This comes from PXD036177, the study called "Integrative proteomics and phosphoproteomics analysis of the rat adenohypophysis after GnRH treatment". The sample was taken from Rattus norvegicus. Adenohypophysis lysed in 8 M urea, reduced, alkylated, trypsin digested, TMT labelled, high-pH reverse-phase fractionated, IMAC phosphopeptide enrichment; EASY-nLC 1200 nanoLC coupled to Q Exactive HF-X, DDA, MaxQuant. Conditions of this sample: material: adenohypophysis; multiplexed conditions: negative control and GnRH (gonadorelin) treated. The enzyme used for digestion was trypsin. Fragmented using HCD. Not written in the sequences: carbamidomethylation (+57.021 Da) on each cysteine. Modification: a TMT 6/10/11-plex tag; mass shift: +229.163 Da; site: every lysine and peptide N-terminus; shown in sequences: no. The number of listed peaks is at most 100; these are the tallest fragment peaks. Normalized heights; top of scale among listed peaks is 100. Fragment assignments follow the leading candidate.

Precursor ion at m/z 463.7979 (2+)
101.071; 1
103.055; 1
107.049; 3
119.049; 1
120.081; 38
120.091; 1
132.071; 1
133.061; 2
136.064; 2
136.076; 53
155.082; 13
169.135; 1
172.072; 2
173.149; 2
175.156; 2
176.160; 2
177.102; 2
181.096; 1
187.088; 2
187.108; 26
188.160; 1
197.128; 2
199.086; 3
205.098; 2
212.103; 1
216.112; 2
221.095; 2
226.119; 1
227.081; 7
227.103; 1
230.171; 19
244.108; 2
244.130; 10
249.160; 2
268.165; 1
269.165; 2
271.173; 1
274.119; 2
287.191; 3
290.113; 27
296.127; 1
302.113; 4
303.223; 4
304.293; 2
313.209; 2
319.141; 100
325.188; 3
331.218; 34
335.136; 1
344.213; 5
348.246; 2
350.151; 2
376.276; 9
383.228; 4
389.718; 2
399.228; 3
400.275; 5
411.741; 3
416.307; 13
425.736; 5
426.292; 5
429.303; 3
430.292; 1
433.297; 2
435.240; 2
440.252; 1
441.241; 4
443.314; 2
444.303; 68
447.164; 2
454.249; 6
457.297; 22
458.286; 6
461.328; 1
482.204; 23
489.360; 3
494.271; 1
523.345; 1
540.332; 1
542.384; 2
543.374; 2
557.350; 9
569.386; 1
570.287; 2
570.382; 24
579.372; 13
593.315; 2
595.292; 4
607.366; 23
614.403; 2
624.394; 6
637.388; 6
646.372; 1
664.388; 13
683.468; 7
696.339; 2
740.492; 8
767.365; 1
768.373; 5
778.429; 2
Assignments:
- 187.11: y2 +PA
- 244.13: y3 +G
- 344.21: b1 +N
- 457.30: b2 +I
- 570.38: b3 +I
- 683.47: b4 +I
- 740.49: b5 +G
- 226.12: y3-H2O
- 429.30: a2
- 542.38: a3
- 230.17: cleaved tag
Best match: NIIIGPA [0.90]
PTMs: only the fixed ones
Chemical formula: C40[13C]4H76N9[15N]O11
Theoretical neutral mass: 925.5800 Da
Precursor mass error: +1.4 ppm
Share of listed intensity explained: 17%
Cleavages seen: 5 of 6
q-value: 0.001
Protein match: Protein-glutamine gamma-glutamyltransferase 2 (Tgm2, Q9WVJ6)
Position in protein: 680-686
Organism: Rattus norvegicus
Precursor neutral mass: 925.581 Da
Stretches of unproven order: P6-A7